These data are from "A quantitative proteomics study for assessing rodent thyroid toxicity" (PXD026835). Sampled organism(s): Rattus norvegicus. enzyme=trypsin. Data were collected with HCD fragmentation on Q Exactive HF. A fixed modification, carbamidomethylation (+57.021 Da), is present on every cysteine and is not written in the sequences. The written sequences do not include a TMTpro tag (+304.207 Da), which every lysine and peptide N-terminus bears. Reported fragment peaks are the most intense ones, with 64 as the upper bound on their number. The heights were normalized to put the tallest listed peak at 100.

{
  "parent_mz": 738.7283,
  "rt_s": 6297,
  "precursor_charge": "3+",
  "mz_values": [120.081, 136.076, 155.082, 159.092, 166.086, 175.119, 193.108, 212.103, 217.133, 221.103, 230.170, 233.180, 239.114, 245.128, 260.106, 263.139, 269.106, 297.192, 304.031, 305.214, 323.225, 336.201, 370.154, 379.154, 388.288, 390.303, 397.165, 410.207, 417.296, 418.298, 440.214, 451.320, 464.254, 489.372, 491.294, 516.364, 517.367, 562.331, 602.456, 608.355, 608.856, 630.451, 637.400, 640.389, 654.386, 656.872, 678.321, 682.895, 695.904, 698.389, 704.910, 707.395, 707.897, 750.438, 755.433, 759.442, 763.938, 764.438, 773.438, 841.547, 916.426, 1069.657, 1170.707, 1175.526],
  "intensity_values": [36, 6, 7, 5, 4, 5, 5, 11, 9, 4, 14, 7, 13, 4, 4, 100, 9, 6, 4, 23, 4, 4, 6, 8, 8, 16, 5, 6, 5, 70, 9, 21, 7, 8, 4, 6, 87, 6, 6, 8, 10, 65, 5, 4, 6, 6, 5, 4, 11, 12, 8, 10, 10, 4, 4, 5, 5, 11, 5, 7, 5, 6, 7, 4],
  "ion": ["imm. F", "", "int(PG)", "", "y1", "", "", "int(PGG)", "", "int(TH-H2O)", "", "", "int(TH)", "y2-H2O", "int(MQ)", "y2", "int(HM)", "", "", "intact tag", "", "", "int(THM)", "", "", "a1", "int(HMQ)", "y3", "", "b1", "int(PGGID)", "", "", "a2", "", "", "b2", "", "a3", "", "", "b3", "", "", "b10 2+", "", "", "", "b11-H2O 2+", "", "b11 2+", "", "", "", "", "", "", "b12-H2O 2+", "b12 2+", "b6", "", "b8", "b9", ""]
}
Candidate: LVLPGGIDTHTHMQFPF, probability 0.99
Share of listed intensity explained: 70%; Species: Rattus norvegicus; Residues whose order the peaks leave open: P4-G6, I7-D8, M13-Q14